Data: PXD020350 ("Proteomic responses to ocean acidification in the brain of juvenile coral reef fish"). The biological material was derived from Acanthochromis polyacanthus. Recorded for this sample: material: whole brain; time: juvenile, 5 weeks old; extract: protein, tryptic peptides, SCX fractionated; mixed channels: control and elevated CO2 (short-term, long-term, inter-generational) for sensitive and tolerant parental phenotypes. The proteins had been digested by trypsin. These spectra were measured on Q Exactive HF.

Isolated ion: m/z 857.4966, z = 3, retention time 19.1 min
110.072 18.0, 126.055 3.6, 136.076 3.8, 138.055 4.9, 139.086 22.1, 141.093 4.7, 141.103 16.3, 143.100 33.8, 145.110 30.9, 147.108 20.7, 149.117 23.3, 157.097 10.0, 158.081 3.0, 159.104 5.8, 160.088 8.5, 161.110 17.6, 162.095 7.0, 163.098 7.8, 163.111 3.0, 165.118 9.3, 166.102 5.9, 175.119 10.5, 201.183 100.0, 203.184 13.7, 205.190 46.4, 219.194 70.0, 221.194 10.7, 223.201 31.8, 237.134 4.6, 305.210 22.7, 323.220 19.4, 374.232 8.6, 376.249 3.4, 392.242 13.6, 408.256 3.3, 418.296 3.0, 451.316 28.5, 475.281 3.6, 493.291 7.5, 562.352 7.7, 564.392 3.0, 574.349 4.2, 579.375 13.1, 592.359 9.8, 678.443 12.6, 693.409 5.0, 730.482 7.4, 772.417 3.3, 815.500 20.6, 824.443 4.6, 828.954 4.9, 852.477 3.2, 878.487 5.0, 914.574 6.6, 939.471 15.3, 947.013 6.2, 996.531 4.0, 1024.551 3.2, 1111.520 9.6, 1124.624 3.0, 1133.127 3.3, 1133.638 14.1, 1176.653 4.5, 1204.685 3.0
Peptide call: [+304.2054]-STVTMDGDK[+304.2054]LVHVQK[+304.2054] [99%]
Calculated monoisotopic mass: 2569.4666 Da | Precursor mass error: +0.5 ppm | Matched intensity: 28% | Backbone bonds with an ion: 13 of 14 | Organism: Acanthochromis polyacanthus | Neutral mass: 2569.468 Da
Peaks accounted for: y1+ (451.316) | y2+ (579.375) | y3+ (678.443) | y4+ (815.500) | y4++ (408.256) | y5+ (914.574) | y7++ (730.482) | b1+ (392.242) | b2+ (493.291) | b3+ (592.359) | b4+ (693.409) | b5+ (824.443) | b6+ (939.471) | b8+ (1111.520) | b9++ (772.417) | b10++ (828.954) | b11++ (878.487) | b12++ (947.013) | y2-NH3+ (562.352) | b2-H2O+ (475.281) | b3-H2O+ (574.349) | imm(H) (110.072) | tag ion (305.210)